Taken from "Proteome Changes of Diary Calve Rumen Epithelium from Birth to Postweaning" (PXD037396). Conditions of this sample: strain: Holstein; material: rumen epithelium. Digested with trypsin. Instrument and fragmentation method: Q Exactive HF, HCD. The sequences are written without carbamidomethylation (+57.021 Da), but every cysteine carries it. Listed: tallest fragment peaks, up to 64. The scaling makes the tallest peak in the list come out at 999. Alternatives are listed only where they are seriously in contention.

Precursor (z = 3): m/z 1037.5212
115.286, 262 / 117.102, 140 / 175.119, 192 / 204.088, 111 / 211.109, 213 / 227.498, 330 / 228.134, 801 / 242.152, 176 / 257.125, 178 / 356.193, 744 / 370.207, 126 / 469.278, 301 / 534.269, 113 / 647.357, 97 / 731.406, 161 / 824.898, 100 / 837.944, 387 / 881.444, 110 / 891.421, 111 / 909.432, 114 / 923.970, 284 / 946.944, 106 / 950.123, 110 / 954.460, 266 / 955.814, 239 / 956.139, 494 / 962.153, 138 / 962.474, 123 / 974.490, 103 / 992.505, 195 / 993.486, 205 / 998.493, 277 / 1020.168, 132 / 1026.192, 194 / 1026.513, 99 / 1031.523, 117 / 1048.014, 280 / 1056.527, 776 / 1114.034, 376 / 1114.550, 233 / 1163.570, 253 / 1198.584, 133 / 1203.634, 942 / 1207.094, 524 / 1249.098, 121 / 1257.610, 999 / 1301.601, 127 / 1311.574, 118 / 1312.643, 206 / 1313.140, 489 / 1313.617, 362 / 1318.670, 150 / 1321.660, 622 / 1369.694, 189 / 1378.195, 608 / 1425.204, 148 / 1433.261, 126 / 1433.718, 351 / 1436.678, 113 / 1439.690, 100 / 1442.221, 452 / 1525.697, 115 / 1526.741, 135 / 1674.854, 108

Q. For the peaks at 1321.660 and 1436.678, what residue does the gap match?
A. Delta = 115.018; match: aspartate (D) (residue mass 115.027).

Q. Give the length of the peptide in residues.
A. Number of residues: 27.

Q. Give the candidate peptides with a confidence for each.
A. {"VQQLQTSVDQHGDSLRN[Deamidated]TKNEISELNR": "98%"}

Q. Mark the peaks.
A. y1 (175.119) | y6 (731.406) | y8 (974.490) | y10 (1203.634) | y11 (1318.670) | y14 (1674.854) | y14^2 (837.944) | y16^2 (923.970) | y17^2 (992.505) | y18^2 (1056.527) | y19^2 (1114.034) | y20^2 (1163.570) | y21^2 (1207.094) | y22^2 (1257.610) | y24^2 (1378.195) | y25^2 (1442.221) | b2 (228.134) | b3 (356.193) | b4 (469.278) | b12 (1321.660) | b13 (1436.678) | b17^2 (954.460) | y18-NH3^2 (1048.014) | y21-NH3^2 (1198.584) | y22-NH3^2 (1249.098) | y23-H2O^2 (1312.643) | y23-NH3^2 (1313.140) | y24-NH3^2 (1369.694) | y25-NH3^2 (1433.718) | b2-NH3 (211.109) | precursor-H2O^3 (1031.523) | QL internal (242.152) | QQ internal (257.125) | QQL internal (370.207)

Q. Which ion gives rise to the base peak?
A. The identity of the m/z 1257.610 peak is y22^2: the last 22 residues (TSVDQHGDSLRNTKNEISELNR), charge 2+.

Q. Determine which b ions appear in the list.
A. b2, b3, b4, b12, b13 and b17.

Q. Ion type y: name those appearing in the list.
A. y1, y6, y8, y10, y11, y14, y16, y17, y18, y19, y20, y21, y22, y24 and y25.

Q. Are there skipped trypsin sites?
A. Count: 2. Location: after R16 and K19.